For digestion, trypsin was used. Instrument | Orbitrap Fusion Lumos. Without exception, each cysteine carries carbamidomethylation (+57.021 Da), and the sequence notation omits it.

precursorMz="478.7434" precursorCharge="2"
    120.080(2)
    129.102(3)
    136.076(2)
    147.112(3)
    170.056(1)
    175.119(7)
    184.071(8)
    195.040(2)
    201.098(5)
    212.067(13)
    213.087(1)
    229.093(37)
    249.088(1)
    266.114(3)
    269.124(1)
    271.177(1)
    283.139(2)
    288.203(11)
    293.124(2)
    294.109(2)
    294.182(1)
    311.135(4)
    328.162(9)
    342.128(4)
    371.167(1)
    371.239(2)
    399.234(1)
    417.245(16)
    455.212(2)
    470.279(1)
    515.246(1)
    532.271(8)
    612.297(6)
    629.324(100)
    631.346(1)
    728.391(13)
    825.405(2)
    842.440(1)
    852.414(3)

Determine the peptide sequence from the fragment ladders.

From precursor m/z 478.7434 and charge 2+, the neutral mass comes to 955.472 Da.

y ladder, starting at 19.018 for water plus a proton, read from the C-terminus:
y1 175.119: +156.101 = R
y2 288.203: +113.084 = L/I
y3 417.245: +129.042 = E
y4 532.271: +115.026 = D
y5 629.324: +97.053 = P
y6 728.391: +99.067 = V
y7 842.440: +114.049 = N
From the final y ion to the whole peptide (MH+): 114.04 = N

Here is the b series, read from the N-terminus and starting from a proton (1.007):
b2 229.093: +228.086 = a gap that fits M + P, or N + N (order open)
b3 328.162: +99.069 = V

The peptide NNVPDELR is the match, with a theoretical mass of 955.472 Da. These steps cannot tell L from I.

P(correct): 0.99
Assignments: 175.119 [y1], 201.098 [a2], 212.067 [b2-NH3], 213.087 [internal-PD], 229.093 [b2], 271.177 [y2-NH3], 288.203 [y2], 311.135 [b3-NH3], 328.162 [b3], 342.128 [internal-PDE], 399.234 [y3-H2O], 417.245 [y3], 455.212 [internal-PDEL], 515.246 [y4-NH3], 532.271 [y4], 612.297 [y5-NH3], 629.324 [y5], 728.391 [y6], 825.405 [y7-NH3], 842.440 [y7]